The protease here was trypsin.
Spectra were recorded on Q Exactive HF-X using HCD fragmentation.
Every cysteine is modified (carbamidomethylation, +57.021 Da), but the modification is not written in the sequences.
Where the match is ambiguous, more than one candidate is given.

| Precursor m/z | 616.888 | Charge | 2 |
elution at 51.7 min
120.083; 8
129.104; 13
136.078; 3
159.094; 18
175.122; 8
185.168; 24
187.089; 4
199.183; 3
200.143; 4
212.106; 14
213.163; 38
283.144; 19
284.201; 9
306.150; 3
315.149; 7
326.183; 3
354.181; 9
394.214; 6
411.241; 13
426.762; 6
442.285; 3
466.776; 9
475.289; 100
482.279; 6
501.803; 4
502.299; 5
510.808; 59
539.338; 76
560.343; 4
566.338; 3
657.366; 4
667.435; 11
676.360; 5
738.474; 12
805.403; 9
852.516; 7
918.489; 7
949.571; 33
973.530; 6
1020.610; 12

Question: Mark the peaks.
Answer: y1 175.122, y4 442.285, y5 539.338, y6 667.435, y7 738.474, y8 852.516, y8²⁺ 426.762, y9 949.571, y9²⁺ 475.289, y10 1020.610, y10²⁺ 510.808, y11²⁺ 560.343, b2 213.163, b3 284.201, b6 566.338, y9-NH3²⁺ 466.776, y10-NH3²⁺ 502.299, a2 185.168, int. AK 200.143, int. PN 212.106, int. APN 283.144, int. APNA 354.181, int. PNAK 411.241

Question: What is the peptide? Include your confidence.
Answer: {"LVAPNAKPPVAR": "99%"}

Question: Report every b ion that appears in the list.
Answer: b2, b3 and b6.